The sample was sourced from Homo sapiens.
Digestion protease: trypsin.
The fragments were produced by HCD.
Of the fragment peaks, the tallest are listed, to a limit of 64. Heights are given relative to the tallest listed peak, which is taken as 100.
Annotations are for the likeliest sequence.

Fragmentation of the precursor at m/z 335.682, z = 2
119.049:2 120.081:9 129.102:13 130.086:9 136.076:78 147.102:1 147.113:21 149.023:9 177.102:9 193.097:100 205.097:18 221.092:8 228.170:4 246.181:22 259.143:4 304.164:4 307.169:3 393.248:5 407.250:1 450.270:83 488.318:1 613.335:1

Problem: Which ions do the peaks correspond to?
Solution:
193.097 → a2
450.270 → y4
136.076 → immonium Y
246.181 → y2
147.113 → y1
205.097 → internal GF
129.102 → y1-H2O
130.086 → y1-NH3
120.081 → immonium F
177.102 → internal GF-CO
221.092 → b2
393.248 → y3
304.164 → internal GFV
228.170 → y2-H2O
307.169 → y5²⁺
613.335 → y5

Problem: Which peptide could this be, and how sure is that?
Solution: GYGFVK
Probability: 99%

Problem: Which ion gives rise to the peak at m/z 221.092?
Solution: That's b2 at m/z 221.092, in other words the first 2 residues (GY), charge 1+.

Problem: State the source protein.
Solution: tRNA selenocysteine 1-associated protein 1 (TRNAU1AP, Q9NX07), residues 138 to 143.

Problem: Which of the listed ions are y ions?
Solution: y1, y2, y3, y4 and y5.

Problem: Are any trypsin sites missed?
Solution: None were missed.